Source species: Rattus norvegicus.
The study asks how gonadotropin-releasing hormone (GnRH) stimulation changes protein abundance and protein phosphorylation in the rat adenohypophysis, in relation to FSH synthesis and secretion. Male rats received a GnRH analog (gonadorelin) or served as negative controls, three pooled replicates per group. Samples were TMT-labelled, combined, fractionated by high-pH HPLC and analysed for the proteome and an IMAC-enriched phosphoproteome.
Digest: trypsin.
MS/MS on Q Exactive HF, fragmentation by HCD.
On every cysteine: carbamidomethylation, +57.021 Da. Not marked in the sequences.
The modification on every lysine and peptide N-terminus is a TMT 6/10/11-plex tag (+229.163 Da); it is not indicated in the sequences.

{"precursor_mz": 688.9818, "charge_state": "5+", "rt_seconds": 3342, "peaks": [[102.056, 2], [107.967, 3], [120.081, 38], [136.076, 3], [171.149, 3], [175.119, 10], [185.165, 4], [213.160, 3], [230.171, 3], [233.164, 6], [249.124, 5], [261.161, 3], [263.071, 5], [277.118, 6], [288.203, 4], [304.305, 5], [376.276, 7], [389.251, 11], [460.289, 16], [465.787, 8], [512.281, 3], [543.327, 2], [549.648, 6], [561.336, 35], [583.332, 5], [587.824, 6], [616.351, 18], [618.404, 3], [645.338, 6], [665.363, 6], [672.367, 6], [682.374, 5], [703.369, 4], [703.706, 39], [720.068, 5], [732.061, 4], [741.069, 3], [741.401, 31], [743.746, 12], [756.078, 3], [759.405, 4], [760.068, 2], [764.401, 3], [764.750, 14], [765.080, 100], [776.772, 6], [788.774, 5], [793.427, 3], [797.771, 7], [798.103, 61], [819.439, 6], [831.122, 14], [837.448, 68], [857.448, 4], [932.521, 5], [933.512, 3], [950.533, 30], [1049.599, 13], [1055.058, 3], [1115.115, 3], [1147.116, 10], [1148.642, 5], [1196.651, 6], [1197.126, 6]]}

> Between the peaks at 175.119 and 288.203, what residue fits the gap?
A residue mass of 113.084, that of leucine or isoleucine (L/I), matches the observed gap of 113.084.

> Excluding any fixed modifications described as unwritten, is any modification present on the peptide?
Yes (oxidation on M11).

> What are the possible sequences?
VKEDEDDKTVM(+15.99)DLAVVLFETATLR
P(correct): 99%

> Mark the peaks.
y1+ 175.119, y2+ 288.203, y3+ 389.251, y4+ 460.289, y5+ 561.336, y7+ 837.448, y8+ 950.533, y9+ 1049.599, b4++ 465.787, b6++ 587.824, b7++ 645.338, b8+++ 549.648, b9+++ 583.332, b10+++ 616.351, b11+++ 665.363, b12++ 1055.058, b12+++ 703.706, b13+++ 741.401, b14++ 1147.116, b14+++ 765.080, b15++ 1196.651, b15+++ 798.103, b16+++ 831.122, y5-H2O+ 543.327, y6-H2O+ 672.367, y7-H2O+ 819.439, y8-H2O+ 932.521, y8-NH3+ 933.512, internal VL-CO 185.165, internal VL 213.160, internal LF-CO 233.164, internal FE-CO 249.124, internal LF 261.161, internal M(+15.99)D 263.071, internal FE 277.118, imm. E 102.056, imm. F 120.081, cleaved tag 230.171